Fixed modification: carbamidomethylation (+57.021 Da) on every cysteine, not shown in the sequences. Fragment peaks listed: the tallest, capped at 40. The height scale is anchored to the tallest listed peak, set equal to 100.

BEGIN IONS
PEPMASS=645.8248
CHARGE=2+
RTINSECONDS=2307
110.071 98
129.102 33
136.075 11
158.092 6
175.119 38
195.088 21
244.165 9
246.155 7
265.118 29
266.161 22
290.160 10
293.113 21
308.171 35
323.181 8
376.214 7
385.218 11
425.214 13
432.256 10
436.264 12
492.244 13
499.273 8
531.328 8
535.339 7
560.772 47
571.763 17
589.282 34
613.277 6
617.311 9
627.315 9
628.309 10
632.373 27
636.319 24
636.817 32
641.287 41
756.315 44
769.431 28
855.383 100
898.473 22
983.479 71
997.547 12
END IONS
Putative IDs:
1) IGHKVDSESYR (0.99)
Mods: none
Molecular formula: C55H87N17O19
Calculated monoisotopic mass: 1289.6364 Da
Error: -1.1 ppm
Bonds covered: 8 of 10
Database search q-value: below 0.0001
Order taken from the database: S7-E8, S9-Y10
Assigned peaks:
  175.119 y1
  425.214 y3
  641.287 y5
  756.315 y6
  855.383 y7
  983.479 y8
  492.244 y8^2
  560.772 y9^2
  589.282 y10^2
  308.171 b3
  436.264 b4
  535.339 b5
  158.092 y1-NH3
  290.160 b3-H2O
  636.817 parent-H2O^2
  195.088 internal GH
  266.161 internal HK
  323.181 internal GHK
  110.071 imm(H)
  136.075 imm(Y)

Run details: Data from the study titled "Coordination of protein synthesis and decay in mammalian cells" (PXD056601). Derived from Mus musculus. The proteins underwent trypsin digestion. These are HCD spectra acquired on Orbitrap Exploris 480.